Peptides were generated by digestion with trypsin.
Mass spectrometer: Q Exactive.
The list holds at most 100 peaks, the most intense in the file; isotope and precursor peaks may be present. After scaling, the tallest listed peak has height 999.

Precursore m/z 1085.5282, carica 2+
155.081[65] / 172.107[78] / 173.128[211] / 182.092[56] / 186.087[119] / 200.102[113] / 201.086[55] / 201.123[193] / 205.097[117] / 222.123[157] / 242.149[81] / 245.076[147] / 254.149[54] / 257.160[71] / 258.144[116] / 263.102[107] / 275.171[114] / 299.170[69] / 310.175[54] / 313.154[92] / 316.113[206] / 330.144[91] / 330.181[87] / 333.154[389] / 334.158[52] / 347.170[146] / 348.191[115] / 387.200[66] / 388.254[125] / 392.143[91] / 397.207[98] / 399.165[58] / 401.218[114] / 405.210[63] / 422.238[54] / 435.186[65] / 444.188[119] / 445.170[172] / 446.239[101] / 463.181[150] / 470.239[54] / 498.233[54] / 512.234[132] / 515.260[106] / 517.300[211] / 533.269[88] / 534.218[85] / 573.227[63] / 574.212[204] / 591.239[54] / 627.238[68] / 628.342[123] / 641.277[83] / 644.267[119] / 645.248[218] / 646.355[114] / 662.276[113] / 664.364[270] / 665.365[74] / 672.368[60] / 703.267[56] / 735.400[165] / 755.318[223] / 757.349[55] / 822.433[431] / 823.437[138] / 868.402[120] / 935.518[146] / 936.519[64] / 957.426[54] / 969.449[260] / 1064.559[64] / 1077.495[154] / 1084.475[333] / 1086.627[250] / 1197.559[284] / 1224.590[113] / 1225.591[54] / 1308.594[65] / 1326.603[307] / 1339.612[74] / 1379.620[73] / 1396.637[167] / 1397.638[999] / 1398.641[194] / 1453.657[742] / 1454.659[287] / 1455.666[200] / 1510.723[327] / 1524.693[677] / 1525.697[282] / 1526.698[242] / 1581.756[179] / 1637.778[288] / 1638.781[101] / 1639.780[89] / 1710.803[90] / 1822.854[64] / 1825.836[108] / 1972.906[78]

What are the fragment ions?
y2 +QK (275.171); y3 +L (388.254); y4 +E (517.300); y5 +F (664.364); y6 +A (735.400); y7 +S (822.433); y8 +I (935.518); y9 +E (1064.559); y10 +C(cam) (1224.590); y11 +D (1339.612); y12 +G (1396.637); y13 +G (1453.657); y14 +A (1524.693); y15 +L (1637.778); y17 +GQ (1822.854); b2 +SL (201.123); b3 +F (348.191); b4 +G (405.210); b5 +Q (533.269); b6 +L (646.355); y2-H2O (257.160); y2-NH3 (258.144); y12-NH3 (1379.620); b3-H2O (330.181); b4-H2O (387.200); b5-H2O (515.260); b6-H2O (628.342); a2 (173.128); internal-AGG (186.087); internal-LAG (242.149); internal-GQL (299.170); internal-FGQ (333.154); internal-SAFE (435.186); internal-LFGQ (446.239); internal-FGQ isotope (334.158); y5 isotope (665.365); y7 isotope (823.437); y8 isotope (936.519); y10 isotope (1225.591); y13 isotope (1454.659); y13 2nd isotope (1455.666); y14 isotope (1525.697); y14 2nd isotope (1526.698); y15 isotope (1638.781); y15 2nd isotope (1639.780)

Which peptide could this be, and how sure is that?
SLFGQLAGGDC(cam)EISAFELQK
Est. probability: 0.99
Next best: -
Likely also present: QAFDEAIAELDTLNEDSYK, charge 2, m/z 1086.50; its peaks: b2 (200.102); y2 (310.175); b3 (347.170); y3 (397.207); y4 (512.234); b5 (591.239); y5 (641.277); b6 (662.276); y6 (755.318); y7 (868.402); y8 (969.449); y9 (1084.475); y10 (1197.559); y11 (1326.603); y12 (1397.638); y13 (1510.723); y14 (1581.756); y15 (1710.803); y16 (1825.836); y17 (1972.906)